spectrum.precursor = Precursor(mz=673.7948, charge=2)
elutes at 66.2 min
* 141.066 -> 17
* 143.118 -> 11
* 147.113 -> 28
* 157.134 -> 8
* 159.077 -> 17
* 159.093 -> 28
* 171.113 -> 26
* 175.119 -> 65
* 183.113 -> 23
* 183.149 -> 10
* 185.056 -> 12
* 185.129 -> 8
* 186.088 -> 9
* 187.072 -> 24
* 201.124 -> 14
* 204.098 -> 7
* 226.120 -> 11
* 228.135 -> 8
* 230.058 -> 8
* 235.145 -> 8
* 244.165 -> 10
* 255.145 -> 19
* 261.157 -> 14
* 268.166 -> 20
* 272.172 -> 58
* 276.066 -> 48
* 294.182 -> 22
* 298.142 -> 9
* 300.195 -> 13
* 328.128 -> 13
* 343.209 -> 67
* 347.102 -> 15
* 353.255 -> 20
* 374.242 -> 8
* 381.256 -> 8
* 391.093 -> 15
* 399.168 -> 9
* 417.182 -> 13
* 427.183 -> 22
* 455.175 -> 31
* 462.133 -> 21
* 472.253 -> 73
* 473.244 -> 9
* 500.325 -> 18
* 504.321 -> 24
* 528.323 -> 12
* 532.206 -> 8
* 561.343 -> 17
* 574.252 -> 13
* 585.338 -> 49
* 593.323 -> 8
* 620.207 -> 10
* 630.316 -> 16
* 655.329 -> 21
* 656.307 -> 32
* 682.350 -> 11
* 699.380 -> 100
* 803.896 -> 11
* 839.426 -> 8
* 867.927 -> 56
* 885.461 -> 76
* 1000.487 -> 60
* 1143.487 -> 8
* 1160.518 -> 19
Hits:
1. ADC[Carbamidomethyl]DWNIEAPR: firm, 99%
Modifications: carbamidomethylation on C3 | Chemical formula: C56H83N17O20S | Calculated monoisotopic mass: 1345.5721 Da | Share of listed intensity explained: 54% | Bond coverage: 9 of 10 | Protein match: Metalloendopeptidase (A0A8R2QTP8) | Organism: Bombyx mori | Observed mass: 1345.575 Da | Order not shown by the fragments: A1-D2
Ion assignments:
* 141.066 -> 17 ?
* 143.118 -> 11 ?
* 147.113 -> 28 ?
* 157.134 -> 8 ?
* 159.077 -> 17 a2+
* 159.093 -> 28 imm. W
* 171.113 -> 26 ?
* 175.119 -> 65 y1+
* 183.113 -> 23 ?
* 183.149 -> 10 ?
* 185.056 -> 12 ?
* 185.129 -> 8 ?
* 186.088 -> 9 ?
* 187.072 -> 24 b2+
* 201.124 -> 14 ?
* 204.098 -> 7 ?
* 226.120 -> 11 ?
* 228.135 -> 8 NI internal
* 230.058 -> 8 ?
* 235.145 -> 8 ?
* 244.165 -> 10 ?
* 255.145 -> 19 y2-NH3+
* 261.157 -> 14 ?
* 268.166 -> 20 ?
* 272.172 -> 58 y2+
* 276.066 -> 48 DC[Carbamidomethyl] internal
* 294.182 -> 22 ?
* 298.142 -> 9 EAP internal
* 300.195 -> 13 ?
* 328.128 -> 13 ?
* 343.209 -> 67 y3+
* 347.102 -> 15 b3+
* 353.255 -> 20 ?
* 374.242 -> 8 ?
* 381.256 -> 8 ?
* 391.093 -> 15 DC[Carbamidomethyl]D internal
* 399.168 -> 9 ?
* 417.182 -> 13 ?
* 427.183 -> 22 ?
* 455.175 -> 31 ?
* 462.133 -> 21 b4+
* 472.253 -> 73 y4+
* 473.244 -> 9 ?
* 500.325 -> 18 ?
* 504.321 -> 24 ?
* 528.323 -> 12 ?
* 532.206 -> 8 ?
* 561.343 -> 17 ?
* 574.252 -> 13 ?
* 585.338 -> 49 y5+
* 593.323 -> 8 ?
* 620.207 -> 10 ?
* 630.316 -> 16 ?
* 655.329 -> 21 ?
* 656.307 -> 32 ?
* 682.350 -> 11 y6-NH3+
* 699.380 -> 100 y6+
* 803.896 -> 11 ?
* 839.426 -> 8 ?
* 867.927 -> 56 ?
* 885.461 -> 76 y7+
* 1000.487 -> 60 y8+
* 1143.487 -> 8 y9-NH3+
* 1160.518 -> 19 y9+

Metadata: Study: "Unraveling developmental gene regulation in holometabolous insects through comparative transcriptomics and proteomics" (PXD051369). The sample under study is from Bombyx mori. Sample conditions: material: whole animal; time: pupa, day 3 post-pupation; stage: pupa. The protease here was trypsin. Run on Orbitrap Exploris 480, fragmented with HCD.